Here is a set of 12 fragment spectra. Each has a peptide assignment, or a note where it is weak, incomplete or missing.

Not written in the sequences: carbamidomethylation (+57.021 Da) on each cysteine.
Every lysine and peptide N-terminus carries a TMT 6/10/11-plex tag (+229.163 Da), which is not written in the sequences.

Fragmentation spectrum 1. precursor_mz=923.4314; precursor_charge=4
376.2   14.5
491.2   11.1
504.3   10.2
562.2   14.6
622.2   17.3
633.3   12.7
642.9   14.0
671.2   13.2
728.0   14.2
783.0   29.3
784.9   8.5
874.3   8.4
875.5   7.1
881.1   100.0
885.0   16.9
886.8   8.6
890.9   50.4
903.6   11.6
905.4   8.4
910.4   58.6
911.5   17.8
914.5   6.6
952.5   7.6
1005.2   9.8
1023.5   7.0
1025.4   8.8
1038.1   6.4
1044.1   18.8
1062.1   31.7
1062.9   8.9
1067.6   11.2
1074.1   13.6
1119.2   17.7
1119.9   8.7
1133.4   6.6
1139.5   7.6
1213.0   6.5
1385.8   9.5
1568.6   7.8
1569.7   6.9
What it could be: no reliable match

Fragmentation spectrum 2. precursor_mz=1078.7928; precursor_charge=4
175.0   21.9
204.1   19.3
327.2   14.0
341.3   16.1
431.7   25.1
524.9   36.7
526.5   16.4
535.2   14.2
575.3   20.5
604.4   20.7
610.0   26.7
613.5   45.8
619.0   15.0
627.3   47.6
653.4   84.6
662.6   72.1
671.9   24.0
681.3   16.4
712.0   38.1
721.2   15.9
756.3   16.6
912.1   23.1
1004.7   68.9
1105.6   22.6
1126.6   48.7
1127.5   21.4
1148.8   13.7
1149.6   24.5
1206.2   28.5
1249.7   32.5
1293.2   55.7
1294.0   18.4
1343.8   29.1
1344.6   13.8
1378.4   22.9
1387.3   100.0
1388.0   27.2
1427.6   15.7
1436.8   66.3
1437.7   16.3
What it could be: no reliable match

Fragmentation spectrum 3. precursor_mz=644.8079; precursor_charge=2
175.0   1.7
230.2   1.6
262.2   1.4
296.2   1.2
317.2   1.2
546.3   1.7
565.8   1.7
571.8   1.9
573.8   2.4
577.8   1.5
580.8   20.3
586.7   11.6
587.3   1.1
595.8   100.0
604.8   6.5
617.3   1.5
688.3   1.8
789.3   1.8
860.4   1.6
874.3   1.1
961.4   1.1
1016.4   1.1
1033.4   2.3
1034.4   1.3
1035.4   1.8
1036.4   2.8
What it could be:
1. STQAATAS[Phospho]SR 85%
2. STQAATASS[Phospho]R 15%
Same sequence; the site is what is uncertain.
Peaks accounted for for the leading candidate: precursor-H3PO4++ at 595.8 | b5 at 688.3 | b3 at 546.3 | y1 at 175.0 | b7 at 860.4 | b4 at 617.3 | b1 at 317.2 | y9-H3PO4 at 874.3

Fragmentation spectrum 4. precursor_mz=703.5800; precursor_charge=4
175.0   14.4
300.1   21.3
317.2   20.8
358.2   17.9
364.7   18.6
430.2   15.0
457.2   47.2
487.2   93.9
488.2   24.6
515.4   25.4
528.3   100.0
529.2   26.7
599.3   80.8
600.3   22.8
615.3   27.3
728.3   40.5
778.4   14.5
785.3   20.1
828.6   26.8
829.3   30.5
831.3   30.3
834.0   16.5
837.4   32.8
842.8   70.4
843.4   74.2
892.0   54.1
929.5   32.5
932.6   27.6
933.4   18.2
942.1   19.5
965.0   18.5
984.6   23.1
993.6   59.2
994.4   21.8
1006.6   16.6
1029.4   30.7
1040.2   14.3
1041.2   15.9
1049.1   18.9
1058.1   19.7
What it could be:
1. GAVAAEGAS[Phospho]DTEREEPTESQGLAAR 85%
2. GAVAAEGASDT[Phospho]EREEPTESQGLAAR 10%
Same sequence; the site is what is uncertain.
Peaks accounted for for the leading candidate: b4 at 528.3 | y5 at 487.2 | b5 at 599.3 | b15-H3PO4++ at 843.4 | y19-H3PO4++ at 993.6 | b15++ at 892.0 | b3 at 457.2 | b6 at 728.3 | y15++ at 837.4 | y17-H3PO4++ at 929.5 | y10 at 1029.4 | y8 at 831.3 | y6 at 615.3 | b4 13C at 529.2 | y10++ at 515.4 | y5 13C at 488.2 | b5 13C at 600.3 | y3-NH3 or b5++ at 300.1 | y3 at 317.2 | b7 at 785.3 | y20-H3PO4++ at 1058.1 | b17-H3PO4++ at 942.1 | b6++ at 364.7 | y18-H3PO4++ at 965.0 | b2 at 358.2 | b18-H3PO4++ at 1006.6 | y4 at 430.2 | b14-H3PO4++ or y14-NH3++ at 778.4 | y1 at 175.0

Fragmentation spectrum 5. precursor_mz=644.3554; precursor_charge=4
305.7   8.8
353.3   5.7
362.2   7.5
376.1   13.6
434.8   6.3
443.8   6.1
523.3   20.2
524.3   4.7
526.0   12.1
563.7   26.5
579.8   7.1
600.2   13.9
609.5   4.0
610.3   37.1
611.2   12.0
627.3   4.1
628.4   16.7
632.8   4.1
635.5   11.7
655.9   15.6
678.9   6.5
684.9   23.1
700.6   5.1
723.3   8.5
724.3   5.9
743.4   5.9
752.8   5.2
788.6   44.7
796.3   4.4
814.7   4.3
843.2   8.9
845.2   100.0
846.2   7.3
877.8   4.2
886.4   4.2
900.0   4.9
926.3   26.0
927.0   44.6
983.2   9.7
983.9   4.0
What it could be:
1. SIRLPET[Phospho]IDLGALYLSM[Oxidation]K 75%
2. S[Phospho]IRLPETIDLGALYLSM[Oxidation]K 25%
Same sequence; the site is what is uncertain.
Peaks accounted for for the leading candidate: b13++ at 845.2 | b12++ at 788.6 | y3 at 610.3 | b14++ at 926.3 | y2 at 523.3 | y1 at 376.1 | y3 13C at 611.2 | b15++ at 983.2 | y3++ at 305.7 | y4 at 723.3 | y4++ at 362.2 | y5++ at 443.8 | b11++ at 752.8 | y2 13C at 524.3 | b14-H3PO4++ at 877.8 | y5 at 886.4

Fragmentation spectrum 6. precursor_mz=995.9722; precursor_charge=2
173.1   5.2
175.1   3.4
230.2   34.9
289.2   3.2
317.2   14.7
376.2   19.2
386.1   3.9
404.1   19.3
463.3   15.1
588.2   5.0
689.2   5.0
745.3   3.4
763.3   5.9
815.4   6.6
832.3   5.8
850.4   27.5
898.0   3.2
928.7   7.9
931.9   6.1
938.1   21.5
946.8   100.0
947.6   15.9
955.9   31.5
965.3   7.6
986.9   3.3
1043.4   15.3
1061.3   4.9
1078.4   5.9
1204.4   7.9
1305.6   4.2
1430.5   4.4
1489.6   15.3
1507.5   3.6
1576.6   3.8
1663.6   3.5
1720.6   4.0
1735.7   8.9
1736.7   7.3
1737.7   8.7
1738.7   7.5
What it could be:
1. SSPSTGS[Phospho]LDSGNESK 90%
2. SSPST[Phospho]GSLDSGNESK 5%
Same sequence; the site is what is uncertain.
Peaks accounted for for the leading candidate: precursor-H3PO4++ at 946.8 | y6 at 850.4 | b2 at 404.1 | y1 or a2 at 376.2 | y13-H3PO4 at 1489.6 | b9-H3PO4 at 1043.4 | y2 at 463.3 | b1 at 317.2 | y10-H3PO4 at 1204.4 | y7 at 965.3 | b7-H3PO4 at 815.4 | y5 at 763.3 | y8 at 1078.4 | y6-H2O at 832.3 | b4 at 588.2 | y8-NH3 at 1061.3 | b13-H3PO4 at 1430.5 | y11-H3PO4 at 1305.6 | b2-H2O at 386.1 | y14-H3PO4 at 1576.6 | precursor-H2O++ at 986.9 | a1 at 289.2

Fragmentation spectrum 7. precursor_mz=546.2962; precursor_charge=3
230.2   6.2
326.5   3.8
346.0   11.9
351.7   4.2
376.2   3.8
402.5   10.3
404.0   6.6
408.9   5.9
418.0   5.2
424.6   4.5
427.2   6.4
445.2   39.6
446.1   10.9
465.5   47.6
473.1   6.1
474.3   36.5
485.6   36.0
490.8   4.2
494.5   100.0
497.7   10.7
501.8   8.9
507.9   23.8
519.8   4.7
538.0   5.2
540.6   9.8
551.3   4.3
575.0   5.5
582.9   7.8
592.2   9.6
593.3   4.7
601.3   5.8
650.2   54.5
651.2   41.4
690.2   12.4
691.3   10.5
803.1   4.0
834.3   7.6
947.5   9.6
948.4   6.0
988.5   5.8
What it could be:
1. SSFVPSLFS[Phospho]K 99%
Peaks accounted for: y6++ at 494.5 | b4 at 650.2 | b7-H2O++ at 465.5 | y2-H3PO4 or y6-H3PO4++ at 445.2 | b7++ at 474.3 | y3 at 690.2 | y3++ at 346.0 | y4++ at 402.5 | precursor-H2O+++ at 540.6 | b7 at 947.5 | y3-H3PO4 at 592.2 | b6 at 834.3 | b2 at 404.0 | b7 13C at 948.4 | y7-H3PO4 at 988.5 | y3-H3PO4 13C at 593.3 | b3 at 551.3

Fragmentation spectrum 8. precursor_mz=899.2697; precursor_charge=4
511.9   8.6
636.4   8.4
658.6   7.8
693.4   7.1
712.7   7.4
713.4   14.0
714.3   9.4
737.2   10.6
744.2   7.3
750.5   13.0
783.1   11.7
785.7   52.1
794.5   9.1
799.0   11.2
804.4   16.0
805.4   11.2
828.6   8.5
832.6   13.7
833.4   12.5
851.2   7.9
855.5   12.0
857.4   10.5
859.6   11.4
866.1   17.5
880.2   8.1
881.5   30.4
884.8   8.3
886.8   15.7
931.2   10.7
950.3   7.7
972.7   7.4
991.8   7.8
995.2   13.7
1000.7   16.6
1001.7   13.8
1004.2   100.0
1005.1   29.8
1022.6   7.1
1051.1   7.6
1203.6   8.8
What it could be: unknown

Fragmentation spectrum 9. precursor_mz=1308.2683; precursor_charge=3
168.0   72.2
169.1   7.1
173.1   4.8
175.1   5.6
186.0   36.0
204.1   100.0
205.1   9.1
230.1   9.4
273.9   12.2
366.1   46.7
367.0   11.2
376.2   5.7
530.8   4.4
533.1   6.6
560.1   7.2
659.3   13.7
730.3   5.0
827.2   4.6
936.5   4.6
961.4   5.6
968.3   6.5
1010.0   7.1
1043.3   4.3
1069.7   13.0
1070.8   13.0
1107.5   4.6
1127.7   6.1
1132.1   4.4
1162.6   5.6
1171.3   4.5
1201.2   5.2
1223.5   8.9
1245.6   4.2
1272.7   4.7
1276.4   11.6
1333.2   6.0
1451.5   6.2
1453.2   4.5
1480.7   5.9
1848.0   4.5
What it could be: unidentified

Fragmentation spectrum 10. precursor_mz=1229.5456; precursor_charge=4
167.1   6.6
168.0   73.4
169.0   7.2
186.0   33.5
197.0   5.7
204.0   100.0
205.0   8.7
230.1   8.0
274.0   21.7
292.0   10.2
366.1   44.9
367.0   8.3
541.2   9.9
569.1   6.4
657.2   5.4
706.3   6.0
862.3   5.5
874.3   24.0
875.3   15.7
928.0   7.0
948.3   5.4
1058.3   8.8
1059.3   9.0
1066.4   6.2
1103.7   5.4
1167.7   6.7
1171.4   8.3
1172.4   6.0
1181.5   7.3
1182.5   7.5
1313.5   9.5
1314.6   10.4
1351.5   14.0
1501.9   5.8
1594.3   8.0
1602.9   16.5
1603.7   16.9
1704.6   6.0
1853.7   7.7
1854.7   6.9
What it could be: no confident match

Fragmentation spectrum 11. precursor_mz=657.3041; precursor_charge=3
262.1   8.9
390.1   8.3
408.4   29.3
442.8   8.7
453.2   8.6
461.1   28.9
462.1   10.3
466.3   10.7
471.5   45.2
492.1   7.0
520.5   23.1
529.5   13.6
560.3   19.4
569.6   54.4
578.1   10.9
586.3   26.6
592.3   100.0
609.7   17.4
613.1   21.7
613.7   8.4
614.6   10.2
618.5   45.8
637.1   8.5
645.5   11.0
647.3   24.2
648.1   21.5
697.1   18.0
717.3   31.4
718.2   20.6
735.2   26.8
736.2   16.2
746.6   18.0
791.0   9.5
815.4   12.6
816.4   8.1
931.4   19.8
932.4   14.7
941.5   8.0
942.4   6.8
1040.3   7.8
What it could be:
1. GPS[Phospho]PSPVGS[Phospho]PASVAQSR 70%
2. GPSPS[Phospho]PVGS[Phospho]PASVAQSR 25%
Same sequence; the site is what is uncertain.
Peaks accounted for for the leading candidate: y12++ at 618.5 | y10-H3PO4++ at 471.5 | b5-H2O at 717.3 | y8++ at 408.4 | y4 at 461.1 | b5 at 735.2 | y6 at 647.3 | b7 at 931.4 | y5 at 560.3 | b5 13C at 736.2 | b7 13C at 932.4 | b9-H3PO4++ at 529.5 | y8 at 815.4 | b9++ or b10-H3PO4++ at 578.1 | b7++ at 466.3 | y4 13C at 462.1 | b14++ at 791.0 | y2 at 262.1 | y9-H3PO4++ at 442.8 | b3-H3PO4 at 453.2 | b11-H3PO4++ at 613.7 | y3 at 390.1 | y8 13C at 816.4 | y10-H3PO4 at 941.5 | y11-H3PO4 at 1040.3 | y9++ at 492.1

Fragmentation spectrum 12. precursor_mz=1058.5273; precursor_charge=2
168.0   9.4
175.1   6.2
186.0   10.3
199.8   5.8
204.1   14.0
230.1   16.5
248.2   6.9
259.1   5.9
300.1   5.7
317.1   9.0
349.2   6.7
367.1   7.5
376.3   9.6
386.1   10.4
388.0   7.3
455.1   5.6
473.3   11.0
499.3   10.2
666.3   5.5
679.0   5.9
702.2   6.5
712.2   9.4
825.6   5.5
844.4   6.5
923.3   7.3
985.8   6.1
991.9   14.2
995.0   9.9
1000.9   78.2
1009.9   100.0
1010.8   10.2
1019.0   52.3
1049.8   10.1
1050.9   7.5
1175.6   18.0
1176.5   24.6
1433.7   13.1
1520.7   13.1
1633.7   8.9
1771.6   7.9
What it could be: no confident match

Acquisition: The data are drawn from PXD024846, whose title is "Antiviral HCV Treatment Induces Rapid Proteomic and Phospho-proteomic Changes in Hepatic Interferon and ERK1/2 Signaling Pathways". The origin of the sample is Homo sapiens. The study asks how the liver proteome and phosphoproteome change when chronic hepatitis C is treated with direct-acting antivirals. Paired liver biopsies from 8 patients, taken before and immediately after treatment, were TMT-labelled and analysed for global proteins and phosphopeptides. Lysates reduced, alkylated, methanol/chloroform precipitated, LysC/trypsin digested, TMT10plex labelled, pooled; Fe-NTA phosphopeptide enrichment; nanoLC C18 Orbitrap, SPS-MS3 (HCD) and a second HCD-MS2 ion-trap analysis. The instrument was Orbitrap Fusion. Fragment masses are of low resolution, good to about 0.5 m/z.